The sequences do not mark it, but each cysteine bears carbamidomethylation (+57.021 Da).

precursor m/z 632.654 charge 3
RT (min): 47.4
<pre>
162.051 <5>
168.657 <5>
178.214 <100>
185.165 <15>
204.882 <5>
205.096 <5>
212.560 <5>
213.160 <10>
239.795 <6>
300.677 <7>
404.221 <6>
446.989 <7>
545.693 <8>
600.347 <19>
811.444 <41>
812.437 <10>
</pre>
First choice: VLEEEENK(+114.04)PNPVTQR, probability 90%
Matched intensity: 39%; Backbone bonds with an ion: 4 of 14; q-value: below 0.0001; Precursor neutral mass: 1894.940 Da
Peak annotations: [(185.17, "a2"), (213.16, "b2"), (300.68, "y5^2+"), (404.22, "y3"), (600.35, "y5"), (811.44, "y7")]

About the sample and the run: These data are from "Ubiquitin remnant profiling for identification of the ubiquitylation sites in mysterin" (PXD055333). Organism of origin: Homo sapiens. Experimental condition: strain: HEK293T; material: cells; genotype: mysterin RING finger mutant (H4014N) overexpression; extract: K-ε-GG ubiquitin remnant peptide enrichment. Protease for the digest: trypsin. The instrument in this experiment was Orbitrap Fusion Lumos; ions were fragmented by HCD.